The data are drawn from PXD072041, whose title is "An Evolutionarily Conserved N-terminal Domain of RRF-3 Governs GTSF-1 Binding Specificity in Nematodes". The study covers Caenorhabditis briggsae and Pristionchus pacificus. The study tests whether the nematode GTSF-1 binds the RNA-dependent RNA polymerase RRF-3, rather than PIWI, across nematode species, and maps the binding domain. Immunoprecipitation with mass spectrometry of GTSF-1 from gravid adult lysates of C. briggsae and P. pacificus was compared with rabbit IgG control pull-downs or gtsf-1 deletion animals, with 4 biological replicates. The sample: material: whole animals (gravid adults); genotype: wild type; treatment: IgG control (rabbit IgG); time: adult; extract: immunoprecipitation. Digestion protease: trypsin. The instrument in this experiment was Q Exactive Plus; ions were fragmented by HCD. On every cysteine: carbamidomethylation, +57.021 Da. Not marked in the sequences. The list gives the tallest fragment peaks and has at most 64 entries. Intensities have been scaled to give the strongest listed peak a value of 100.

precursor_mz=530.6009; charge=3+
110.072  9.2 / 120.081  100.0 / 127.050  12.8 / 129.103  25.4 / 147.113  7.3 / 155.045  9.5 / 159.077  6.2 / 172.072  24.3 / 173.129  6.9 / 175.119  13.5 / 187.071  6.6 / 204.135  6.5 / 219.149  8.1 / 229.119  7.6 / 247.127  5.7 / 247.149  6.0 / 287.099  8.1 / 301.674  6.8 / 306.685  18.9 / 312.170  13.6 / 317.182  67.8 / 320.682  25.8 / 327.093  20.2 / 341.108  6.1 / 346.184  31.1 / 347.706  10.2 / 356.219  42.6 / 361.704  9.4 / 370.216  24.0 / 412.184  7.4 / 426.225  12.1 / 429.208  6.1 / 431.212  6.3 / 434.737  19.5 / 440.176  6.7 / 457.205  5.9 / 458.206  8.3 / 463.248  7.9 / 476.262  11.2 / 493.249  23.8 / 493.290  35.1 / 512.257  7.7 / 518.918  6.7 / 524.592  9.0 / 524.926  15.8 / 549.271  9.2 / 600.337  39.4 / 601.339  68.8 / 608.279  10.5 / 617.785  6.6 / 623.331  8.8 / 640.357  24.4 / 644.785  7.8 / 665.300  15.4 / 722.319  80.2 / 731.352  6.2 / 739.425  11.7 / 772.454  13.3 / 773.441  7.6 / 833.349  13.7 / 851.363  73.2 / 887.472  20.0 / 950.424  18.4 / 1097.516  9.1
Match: KLNHFVEGGDFGNR
Probability: 99%
Modified residues: none; Formula: C70H104N22O21; Calculated mass: 1588.7746 Da; Precursor error: +3.9 ppm; Share of listed intensity explained: 59%; Bonds covered: 11 of 13; Observed mass: 1588.781 Da; Order taken from the database: L2-N3, G12-N13
Labelled peaks:
- y1, 175.12
- y3, 346.18
- y4, 493.25
- y4²⁺, 247.13
- y5, 608.28
- y6, 665.30
- y7, 722.32
- y8, 851.36
- y9, 950.42
- y11²⁺, 617.79
- y13²⁺, 731.35
- b4, 493.29
- b4²⁺, 247.15
- b5, 640.36
- b5²⁺, 320.68
- b6, 739.43
- b6²⁺, 370.22
- b7²⁺, 434.74
- b8²⁺, 463.25
- b10²⁺, 549.27
- y8-H2O, 833.35
- b4-NH3, 476.26
- b5-NH3, 623.33
- b5-NH3²⁺, 312.17
- b6-NH3²⁺, 361.70
- b7-NH3²⁺, 426.23
- precursor-H2O³⁺, 524.59
- precursor-NH3³⁺, 524.93
- EG-CO internal, 159.08
- GN internal, 172.07
- EG internal, 187.07
- VE internal, 229.12
- H immonium, 110.07
- F immonium, 120.08